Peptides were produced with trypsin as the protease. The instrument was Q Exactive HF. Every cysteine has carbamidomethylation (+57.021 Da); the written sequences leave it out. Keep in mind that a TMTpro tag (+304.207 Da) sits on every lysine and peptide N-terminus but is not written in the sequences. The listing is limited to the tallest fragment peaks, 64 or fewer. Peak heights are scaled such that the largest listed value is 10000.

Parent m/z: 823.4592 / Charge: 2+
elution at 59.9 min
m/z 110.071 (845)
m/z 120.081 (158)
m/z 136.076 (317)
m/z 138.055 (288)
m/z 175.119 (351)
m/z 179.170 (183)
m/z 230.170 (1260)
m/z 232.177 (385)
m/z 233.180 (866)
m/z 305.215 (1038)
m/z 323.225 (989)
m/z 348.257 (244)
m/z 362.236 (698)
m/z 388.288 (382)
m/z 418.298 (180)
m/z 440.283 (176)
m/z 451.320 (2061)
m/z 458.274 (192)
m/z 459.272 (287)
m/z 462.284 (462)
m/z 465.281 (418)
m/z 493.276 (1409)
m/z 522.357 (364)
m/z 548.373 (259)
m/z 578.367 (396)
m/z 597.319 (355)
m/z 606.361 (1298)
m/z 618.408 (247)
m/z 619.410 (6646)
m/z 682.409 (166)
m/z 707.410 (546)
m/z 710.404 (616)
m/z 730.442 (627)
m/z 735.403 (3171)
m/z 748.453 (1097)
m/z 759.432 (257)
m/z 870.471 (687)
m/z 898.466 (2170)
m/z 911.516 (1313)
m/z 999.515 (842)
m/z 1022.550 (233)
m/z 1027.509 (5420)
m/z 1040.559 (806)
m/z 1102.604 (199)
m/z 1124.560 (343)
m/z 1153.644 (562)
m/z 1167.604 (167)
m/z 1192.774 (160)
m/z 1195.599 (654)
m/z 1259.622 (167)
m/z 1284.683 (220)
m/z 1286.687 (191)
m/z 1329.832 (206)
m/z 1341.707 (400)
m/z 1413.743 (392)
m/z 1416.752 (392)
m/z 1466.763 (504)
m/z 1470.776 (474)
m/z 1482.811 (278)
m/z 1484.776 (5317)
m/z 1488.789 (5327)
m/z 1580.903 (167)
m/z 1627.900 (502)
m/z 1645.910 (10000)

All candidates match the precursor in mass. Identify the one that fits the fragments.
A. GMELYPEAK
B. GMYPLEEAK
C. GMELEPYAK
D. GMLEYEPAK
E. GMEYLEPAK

The answer is D. Matched b and y ions per candidate: 12 for A, 8 for B, 10 for C, 16 for D and 12 for E.

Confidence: 99%
Peak annotations: 1645.910 precursor | 619.410 y3 | 1027.509 b6 | 735.403 b4 | 898.466 b5 | 451.320 y1 | 493.276 b2 | 911.516 y5 | 606.361 b3 | 748.453 y4 | 305.215 cleaved tag | 999.515 a6 | 1040.559 y6 | 362.236 b1 | 870.471 a5 | 1195.599 b8 | 730.442 y4-18 | 1153.644 y7 | 707.410 a4 | 465.281 a2 | 578.367 a3 | 522.357 y2 | 1124.560 b7 | 136.076 immonium Y | 1022.550 y6-18 | 1284.683 y8 | 1167.604 a8